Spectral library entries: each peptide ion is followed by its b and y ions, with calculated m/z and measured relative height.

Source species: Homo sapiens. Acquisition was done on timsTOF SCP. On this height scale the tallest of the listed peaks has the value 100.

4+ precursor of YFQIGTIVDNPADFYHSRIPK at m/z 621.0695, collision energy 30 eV
| 244.166 | 25 | = y2
| 311.139 | 49 | = b2
| 357.250 | 33 | = y3
| 439.198 | 44 | = b3
| 450.756 | 36 | = y7++
| 524.290 | 50 | = y8++
| 552.282 | 37 | = b4
| 581.804 | 31 | = y9++
| 600.383 | 25 | = y5
| 609.303 | 29 | = b5
| 617.322 | 43 | = y10++
| 665.849 | 49 | = y11++
| 710.351 | 29 | = b6
| 722.870 | 46 | = y12++
| 737.442 | 15 | = y6
| 780.384 | 100 | = y13++
| 823.435 | 25 | = b7
| 829.918 | 42 | = y14++
| 886.460 | 34 | = y15++
| 900.505 | 35 | = y7
| 1022.037 | 18 | = y18++
| 1047.573 | 17 | = y8
| 1162.600 | 8 | = y9

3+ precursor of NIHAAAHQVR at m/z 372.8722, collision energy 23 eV
| 341.193 | 82 | = y6++
| 402.246 | 34 | = y3
| 422.215 | 57 | = b8++
| 445.241 | 100 | = y8++
| 539.305 | 54 | = y4
| 578.305 | 51 | = b6
| 610.342 | 27 | = y5
| 681.379 | 62 | = y6
| 715.363 | 43 | = b7
| 752.416 | 50 | = y7

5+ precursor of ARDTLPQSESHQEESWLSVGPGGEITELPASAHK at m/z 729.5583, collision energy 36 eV
| 343.172 | 41 | = b3
| 442.241 | 60 | = y4
| 513.278 | 68 | = y5
| 557.304 | 11 | = b5
| 610.331 | 86 | = y6
| 611.794 | 55 | = b11++
| 703.867 | 63 | = y14++
| 723.415 | 26 | = y7
| 732.378 | 78 | = y15++
| 781.912 | 100 | = y16++
| 782.416 | 55 | = b7
| 804.866 | 48 | = b14++
| 825.428 | 43 | = y17++
| 848.382 | 49 | = b15++
| 852.457 | 27 | = y8
| 941.422 | 48 | = b16++
| 953.505 | 30 | = y9
| 997.964 | 20 | = b17++

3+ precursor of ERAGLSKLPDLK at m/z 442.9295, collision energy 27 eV
| 207.608 | 14 | = b4++
| 260.197 | 39 | = y2
| 286.151 | 25 | = b2
| 357.188 | 5 | = b3
| 371.714 | 20 | = b7++
| 375.224 | 42 | = y3
| 400.747 | 25 | = y7++
| 414.210 | 55 | = b4
| 428.256 | 57 | = b8++
| 457.289 | 17 | = y8++
| 472.277 | 79 | = y4
| 476.782 | 19 | = b9++
| 521.319 | 4 | = y10++
| 527.294 | 87 | = b5
| 534.296 | 45 | = b10++
| 585.361 | 41 | = y5
| 590.838 | 28 | = b11++
| 614.326 | 100 | = b6
| 713.456 | 20 | = y6
| 742.421 | 48 | = b7
| 800.488 | 22 | = y7
| 855.505 | 22 | = b8
| 913.572 | 14 | = y8

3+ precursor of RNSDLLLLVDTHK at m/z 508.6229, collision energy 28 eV
| 284.172 | 100 | = y2
| 385.219 | 27 | = y3
| 473.210 | 35 | = b4
| 500.246 | 58 | = y4
| 586.294 | 34 | = b5
| 599.315 | 28 | = y5
| 699.378 | 38 | = b6
| 712.399 | 31 | = y6
| 812.462 | 63 | = b7
| 825.483 | 26 | = y7

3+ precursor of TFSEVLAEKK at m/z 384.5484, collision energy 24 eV
| 404.250 | 56 | = y3
| 452.261 | 100 | = y8++
| 475.287 | 67 | = y4
| 588.372 | 79 | = y5
| 687.440 | 56 | = y6
| 903.515 | 44 | = y8

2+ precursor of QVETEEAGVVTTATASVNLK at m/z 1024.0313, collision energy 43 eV
| 228.134 | 56 | = b2
| 260.197 | 65 | = y2
| 357.177 | 100 | = b3
| 374.240 | 57 | = y3
| 458.225 | 38 | = b4
| 560.340 | 60 | = y5
| 587.267 | 46 | = b5
| 631.377 | 48 | = y6
| 716.310 | 73 | = b6
| 732.425 | 14 | = y7
| 787.347 | 78 | = b7
| 803.462 | 17 | = y8
| 844.368 | 53 | = b8
| 904.510 | 48 | = y9
| 943.437 | 73 | = b9
| 1005.557 | 52 | = y10
| 1042.505 | 45 | = b10
| 1104.626 | 66 | = y11
| 1143.553 | 51 | = b11
| 1260.716 | 32 | = y13
| 1315.638 | 53 | = b13

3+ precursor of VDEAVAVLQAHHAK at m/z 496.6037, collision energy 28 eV
| 215.103 | 50 | = b2
| 218.150 | 52 | = y2
| 344.145 | 41 | = b3
| 346.185 | 70 | = y6++
| 355.209 | 47 | = y3
| 402.727 | 72 | = y7++
| 415.182 | 75 | = b4
| 452.262 | 69 | = y8++
| 487.780 | 94 | = y9++
| 492.268 | 75 | = y4
| 514.251 | 47 | = b5
| 537.314 | 63 | = y10++
| 563.305 | 99 | = y5
| 572.833 | 40 | = y11++
| 585.288 | 41 | = b6
| 637.354 | 100 | = y12++
| 691.363 | 54 | = y6
| 694.868 | 85 | = y13++
| 804.448 | 75 | = y7
| 903.516 | 52 | = y8
| 974.553 | 52 | = y9
| 1073.621 | 21 | = y10
| 1144.659 | 36 | = y11